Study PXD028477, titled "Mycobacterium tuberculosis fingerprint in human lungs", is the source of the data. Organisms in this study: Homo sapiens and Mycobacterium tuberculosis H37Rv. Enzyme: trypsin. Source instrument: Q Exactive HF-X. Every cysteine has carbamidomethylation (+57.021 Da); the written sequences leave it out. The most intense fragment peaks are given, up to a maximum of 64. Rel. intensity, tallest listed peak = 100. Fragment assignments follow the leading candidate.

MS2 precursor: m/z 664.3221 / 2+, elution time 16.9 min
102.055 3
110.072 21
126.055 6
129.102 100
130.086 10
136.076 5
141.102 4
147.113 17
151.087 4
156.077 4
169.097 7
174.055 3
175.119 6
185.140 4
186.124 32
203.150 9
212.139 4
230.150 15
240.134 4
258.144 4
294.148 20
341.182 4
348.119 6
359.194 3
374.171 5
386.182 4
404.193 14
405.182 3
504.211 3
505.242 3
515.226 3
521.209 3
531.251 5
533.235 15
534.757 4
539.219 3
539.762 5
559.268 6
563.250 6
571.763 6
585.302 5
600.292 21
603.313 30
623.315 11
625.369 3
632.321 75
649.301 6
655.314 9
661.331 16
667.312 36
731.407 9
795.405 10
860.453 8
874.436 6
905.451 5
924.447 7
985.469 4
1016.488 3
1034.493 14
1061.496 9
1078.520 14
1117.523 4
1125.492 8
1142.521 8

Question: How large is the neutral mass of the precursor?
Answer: First m/z − 1.00728, then × 2: 1326.630 Da.

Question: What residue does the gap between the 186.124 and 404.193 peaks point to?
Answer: Peak-to-peak difference 218.069; matches tryptophan (W) with dioxidation, residue mass 218.069.

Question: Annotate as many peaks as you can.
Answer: 147.11 = y1 +K | 294.15 = y2 +M[Oxidation] | 667.31 = y5 +PFE | 795.41 = y6 +K | 924.45 = y7 +E | 1142.52 = y8 +W[Dioxidation] | 571.76 = y8^2 | 186.12 = b2 +GK | 404.19 = b3 +W[Dioxidation] | 533.24 = b4 +E | 661.33 = b5 +K | 905.45 = b7 +PF | 1034.49 = b8 +E | 129.10 = y1-H2O | 130.09 = y1-NH3 | 230.15 = y2-CH4SO | 359.19 = y3-CH4SO | 405.18 = y3-H2O | 603.31 = y5-CH4SO | 649.30 = y5-H2O | 731.41 = y6-CH4SO | 860.45 = y7-CH4SO | 1078.52 = y8-CH4SO | 1125.49 = y8-NH3 | 539.76 = y8-CH4SO^2 | 563.25 = y8-NH3^2 | 169.10 = b2-NH3 | 386.18 = b3-H2O | 515.23 = b4-H2O | 1016.49 = b8-H2O | 505.24 = a4 | 632.32 = prec-CH4SO^2 | 655.31 = prec-H2O^2 | 374.17 = int. PFE | 521.21 = int. PFEM[Oxidation] | 102.06 = immonium E

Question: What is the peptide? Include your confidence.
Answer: GKW[Dioxidation]EKPFEM[Oxidation]K [90%]

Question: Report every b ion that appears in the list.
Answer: b2, b3, b4, b5, b7 and b8.

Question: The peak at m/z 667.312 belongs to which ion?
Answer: At m/z 667.312 the ion is y5, which denotes the last 5 residues (PFEMK), charge 1+.

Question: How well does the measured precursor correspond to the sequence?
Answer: Expected m/z 664.3212; deviation +1.4 ppm.